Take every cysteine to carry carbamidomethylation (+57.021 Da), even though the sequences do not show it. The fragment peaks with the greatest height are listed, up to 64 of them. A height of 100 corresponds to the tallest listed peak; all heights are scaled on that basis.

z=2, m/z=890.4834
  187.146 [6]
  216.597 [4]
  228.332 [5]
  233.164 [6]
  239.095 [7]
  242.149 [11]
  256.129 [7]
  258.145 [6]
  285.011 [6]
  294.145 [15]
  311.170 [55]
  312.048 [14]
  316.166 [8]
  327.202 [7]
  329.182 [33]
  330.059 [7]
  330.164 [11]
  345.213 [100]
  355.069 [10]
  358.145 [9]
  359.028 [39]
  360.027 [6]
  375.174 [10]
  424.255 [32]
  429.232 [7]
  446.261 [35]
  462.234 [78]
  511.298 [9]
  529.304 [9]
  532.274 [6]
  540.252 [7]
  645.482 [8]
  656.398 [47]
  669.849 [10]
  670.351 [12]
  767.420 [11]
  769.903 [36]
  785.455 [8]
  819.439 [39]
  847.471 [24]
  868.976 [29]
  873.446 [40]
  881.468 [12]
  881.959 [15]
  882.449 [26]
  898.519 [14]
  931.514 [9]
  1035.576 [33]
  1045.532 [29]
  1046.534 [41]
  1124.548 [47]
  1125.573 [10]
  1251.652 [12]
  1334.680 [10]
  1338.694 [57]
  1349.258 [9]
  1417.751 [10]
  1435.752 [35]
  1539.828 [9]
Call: [+43.0058]-VVSISSEHLEPITPTK
Est. probability: 0.99
Other possibilities: n/a
Modifications: carbamylation on the N-terminus; Elemental formula: C78H130N20O27; Share of listed intensity explained: 58%
Peak annotations: b(2)+ = 242.149 | b(3)-H2O+ = 311.170 | y(3)-H2O+ = 327.202 | b(3)+ = 329.182 | y(3)+ = 345.213 | b(4)-H2O+ = 424.255 | y(4)-NH3+ = 429.232 | y(4)+ = 446.261 | b(5)-H2O+ = 511.298 | b(5)+ = 529.304 | y(6)+ = 656.398 | y(12)++ = 669.849 | y(12)++ iso1 = 670.351 | y(7)-H2O+ = 767.420 | y(14)++ = 769.903 | y(7)+ = 785.455 | y(15)++ = 819.439 | p-H2O++ = 881.468 | p-NH3++ = 881.959 | y(8)+ = 898.519 | y(9)+ = 1035.576 | b(10)+ = 1124.548 | y(11)+ = 1251.652 | b(12)+ = 1334.680 | y(12)+ = 1338.694 | b(13)-H2O+ = 1417.751 | b(13)+ = 1435.752

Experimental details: Material from Homo sapiens was analysed. Peptides were generated by digestion with trypsin. Fragmentation | HCD.